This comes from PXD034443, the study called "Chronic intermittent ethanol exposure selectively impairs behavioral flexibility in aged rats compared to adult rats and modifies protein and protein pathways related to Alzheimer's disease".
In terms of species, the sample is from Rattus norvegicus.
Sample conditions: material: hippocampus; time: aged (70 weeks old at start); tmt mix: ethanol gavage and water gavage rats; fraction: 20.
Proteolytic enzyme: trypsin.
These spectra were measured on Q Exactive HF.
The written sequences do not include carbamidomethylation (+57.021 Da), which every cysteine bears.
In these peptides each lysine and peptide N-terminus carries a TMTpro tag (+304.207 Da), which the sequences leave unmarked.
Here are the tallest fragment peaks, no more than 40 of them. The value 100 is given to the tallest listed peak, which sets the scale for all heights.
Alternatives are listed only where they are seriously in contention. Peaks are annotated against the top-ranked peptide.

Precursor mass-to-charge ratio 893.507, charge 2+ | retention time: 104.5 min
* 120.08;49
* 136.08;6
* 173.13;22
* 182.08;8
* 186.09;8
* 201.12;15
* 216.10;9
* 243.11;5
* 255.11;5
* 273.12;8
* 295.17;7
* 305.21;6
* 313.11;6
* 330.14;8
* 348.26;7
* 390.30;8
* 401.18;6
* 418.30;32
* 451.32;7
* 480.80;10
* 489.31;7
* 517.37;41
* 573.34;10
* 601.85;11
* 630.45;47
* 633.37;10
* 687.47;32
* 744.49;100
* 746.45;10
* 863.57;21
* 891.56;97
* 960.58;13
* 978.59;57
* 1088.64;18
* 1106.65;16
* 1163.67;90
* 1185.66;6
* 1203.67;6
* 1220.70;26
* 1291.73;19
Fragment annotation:
- y1 +Y, 182.08
- y2 +L, 295.17
- b1 +I, 418.30
- b2 +V, 517.37
- b3 +L, 630.45
- b4 +G, 687.47
- b5 +G, 744.49
- b6 +F, 891.56
- b7 +S, 978.59
- b8 +Q, 1106.65
- b9 +G, 1163.67
- b10 +G, 1220.70
- b11 +A, 1291.73
- b7-H2O, 960.58
- b8-H2O, 1088.64
- b10-NH3, 1203.67
- a1, 390.30
- a6, 863.57
- LS-CO internal, 173.13
- QG internal, 186.09
- LS internal, 201.12
- SQ internal, 216.10
- QGG internal, 243.11
- SQG-H2O internal, 255.11
- SQG internal, 273.12
- SQGG internal, 330.14
- immonium F, 120.08
- immonium Y, 136.08
- whole tag, 305.21
ID: IVLGGFSQGGALSLY (almost certain)
Chemical formula: C77[13C]7H133N17[15N]2O23 | Monoisotopic mass: 1784.9997 Da | Intensity explained: 90% | Cleavages seen: 13 of 14 | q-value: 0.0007 | Organism: Rattus norvegicus | Termini: one end was not made by the enzyme | Stretches of unproven order: L12-S13